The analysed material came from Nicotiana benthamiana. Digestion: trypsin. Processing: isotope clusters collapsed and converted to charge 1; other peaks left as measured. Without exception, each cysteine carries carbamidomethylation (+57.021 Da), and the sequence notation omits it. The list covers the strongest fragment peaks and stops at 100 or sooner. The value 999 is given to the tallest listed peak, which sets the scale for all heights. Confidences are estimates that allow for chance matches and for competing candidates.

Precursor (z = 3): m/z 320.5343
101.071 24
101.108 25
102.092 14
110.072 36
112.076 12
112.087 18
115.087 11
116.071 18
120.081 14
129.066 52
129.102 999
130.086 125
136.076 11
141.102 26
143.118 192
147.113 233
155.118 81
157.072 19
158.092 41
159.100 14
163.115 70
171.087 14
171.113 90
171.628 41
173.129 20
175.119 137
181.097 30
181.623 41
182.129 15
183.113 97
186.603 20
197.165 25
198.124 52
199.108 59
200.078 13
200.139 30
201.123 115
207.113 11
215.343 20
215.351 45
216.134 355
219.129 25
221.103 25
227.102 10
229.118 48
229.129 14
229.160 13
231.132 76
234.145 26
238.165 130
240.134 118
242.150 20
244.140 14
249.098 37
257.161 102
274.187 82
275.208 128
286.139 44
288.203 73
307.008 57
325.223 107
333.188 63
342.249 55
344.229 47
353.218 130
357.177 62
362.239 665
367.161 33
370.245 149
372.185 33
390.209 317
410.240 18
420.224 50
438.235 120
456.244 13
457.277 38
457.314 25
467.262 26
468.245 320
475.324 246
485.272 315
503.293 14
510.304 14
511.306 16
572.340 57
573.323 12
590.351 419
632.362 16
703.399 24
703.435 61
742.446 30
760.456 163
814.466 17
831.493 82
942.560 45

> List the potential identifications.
{"KAGIDLSKK": 0.99}

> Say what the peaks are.
101.071 [int. AG-CO] | 101.108 [a1] | 120.081 [b3-H2O(2+)] | 129.066 [int. AG] | 129.102 [y1-H2O] | 130.086 [y1-NH3] | 143.118 [int. GI-CO] | 147.113 [y1] | 171.113 [int. GI] | 173.129 [int. LS-CO] | 181.623 [y3(2+)] | 182.129 [b2-H2O] | 183.113 [b2-NH3] | 198.124 [int. SK-H2O] | 200.139 [b2] | 201.123 [int. LS] | 216.134 [int. SK] | 229.118 [int. ID] | 229.160 [y4-H2O(2+)] | 238.165 [y4(2+)] | 240.134 [b3-NH3] | 242.150 [int. AGI] | 257.161 [b3] | 275.208 [y2] | 286.139 [int. GID] | 342.249 [a4] | 344.229 [y3-H2O] | 353.218 [b4-NH3] | 357.177 [int. AGID] | 362.239 [y3] | 370.245 [b4] | 457.277 [a5] | 457.314 [y4-H2O] | 467.262 [b5-H2O] | 468.245 [b5-NH3] | 475.324 [y4] | 485.272 [b5] | 572.340 [y5-H2O] | 573.323 [y5-NH3] | 590.351 [y5] | 703.435 [y6] | 742.446 [y7-H2O] | 760.456 [y7] | 814.466 [y8-NH3] | 831.493 [y8]

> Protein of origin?
Large ribosomal subunit protein bL28c (RPL28, P30956, Nicotiana tabacum), residues 143 to 151 (not unique: other genes encoding it, 1).

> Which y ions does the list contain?
y1, y2, y3, y4, y5, y6, y7 and y8.

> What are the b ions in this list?
b2, b3, b4 and b5.